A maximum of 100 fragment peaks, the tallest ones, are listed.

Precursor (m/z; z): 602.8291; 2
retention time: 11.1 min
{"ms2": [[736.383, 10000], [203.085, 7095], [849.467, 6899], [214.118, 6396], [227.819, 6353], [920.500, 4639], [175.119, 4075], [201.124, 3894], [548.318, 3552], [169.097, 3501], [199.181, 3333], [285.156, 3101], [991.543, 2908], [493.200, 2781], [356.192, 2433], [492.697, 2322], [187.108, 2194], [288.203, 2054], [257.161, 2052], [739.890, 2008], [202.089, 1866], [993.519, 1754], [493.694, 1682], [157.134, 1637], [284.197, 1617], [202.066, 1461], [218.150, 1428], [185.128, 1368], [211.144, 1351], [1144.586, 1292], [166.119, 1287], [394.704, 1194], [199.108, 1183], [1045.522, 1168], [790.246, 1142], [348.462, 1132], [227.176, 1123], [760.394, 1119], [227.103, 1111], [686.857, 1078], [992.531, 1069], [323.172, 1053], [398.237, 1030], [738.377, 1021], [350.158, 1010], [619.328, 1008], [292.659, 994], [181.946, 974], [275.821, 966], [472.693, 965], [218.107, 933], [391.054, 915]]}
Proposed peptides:
#1 AAAAALGMPLYR [99%]
PTMs: none
Formula: C54H89N15O14S
Cleavages seen: 6 of 11
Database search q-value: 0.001
From protein: Enolase (eno, P42448)
Protein's organism: Campylobacter jejuni
Order not shown by the fragments: G7-M8, P9-Y11
Interpreted peaks:
175.119: y1
214.118: b3
257.161: a4
285.156: b4
356.192: b5
548.318: y4
736.383: y6
849.467: y7
920.500: y8
991.543: y9

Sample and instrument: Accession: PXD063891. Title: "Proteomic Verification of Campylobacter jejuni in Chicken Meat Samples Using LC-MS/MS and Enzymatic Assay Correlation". Biological source: Campylobacter jejuni. Bacterial colonies isolated from retail chicken meat, screened with a chromogenic hippuricase assay for Campylobacter jejuni, were analysed by shotgun proteomics to verify species identity. Isolates with both positive and negative enzymatic results were included. Sample conditions: material: bacterial colonies isolated from retail chicken meat; medium: selective agar, microaerobic, 37 °C; extract: whole-cell lysate, in-gel trypsin digest. The sample was digested using trypsin. Data were collected on Orbitrap Exploris 240.